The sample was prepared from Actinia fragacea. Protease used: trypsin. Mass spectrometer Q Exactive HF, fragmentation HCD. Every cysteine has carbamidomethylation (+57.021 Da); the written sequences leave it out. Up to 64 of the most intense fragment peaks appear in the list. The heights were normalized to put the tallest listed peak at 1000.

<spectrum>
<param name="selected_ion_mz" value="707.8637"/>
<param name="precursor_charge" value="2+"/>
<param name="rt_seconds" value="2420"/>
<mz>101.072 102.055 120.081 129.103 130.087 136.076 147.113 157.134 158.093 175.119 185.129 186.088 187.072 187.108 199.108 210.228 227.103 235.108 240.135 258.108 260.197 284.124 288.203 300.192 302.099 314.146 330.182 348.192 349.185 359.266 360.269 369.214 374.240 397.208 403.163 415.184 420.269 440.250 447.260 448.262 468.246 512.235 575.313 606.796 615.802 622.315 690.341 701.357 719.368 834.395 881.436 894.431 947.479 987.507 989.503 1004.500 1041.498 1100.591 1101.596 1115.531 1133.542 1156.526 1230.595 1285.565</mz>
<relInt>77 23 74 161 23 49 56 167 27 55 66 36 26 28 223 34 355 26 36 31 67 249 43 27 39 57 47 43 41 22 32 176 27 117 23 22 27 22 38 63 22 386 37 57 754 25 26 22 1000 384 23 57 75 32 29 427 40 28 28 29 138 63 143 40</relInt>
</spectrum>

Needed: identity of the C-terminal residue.
Arginine, i.e. R.

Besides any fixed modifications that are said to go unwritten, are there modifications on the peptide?
None.

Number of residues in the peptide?
Length: 14 residues.

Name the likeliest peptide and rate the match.
#1 ALPEGIDPSSVSSR (99%)

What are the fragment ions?
y7+	719.368
y12++	615.802
y10+	1004.500
internal-PEGID	512.235
y8+	834.395
internal-PE	227.103
internal-PEG	284.124
internal-PE-CO	199.108
a2+	157.134
y12+	1230.595
y11+	1133.542
internal-LPEG	397.208
y9+	947.479
b2+	185.129
y12-H2O++	606.796
y1+	175.119
y3+	349.185
y11-H2O+	1115.531
internal-SV	187.108
y1-NH3+	158.093
internal-EG	187.072
y6+	622.315
imm(E)	102.055
y7-H2O+	701.357
internal-EGID	415.184
b5+	468.246
a5+	440.250

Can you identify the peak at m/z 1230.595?
That's y12+ at m/z 1230.595, in other words the last 12 residues (PEGIDPSSVSSR), charge 1+.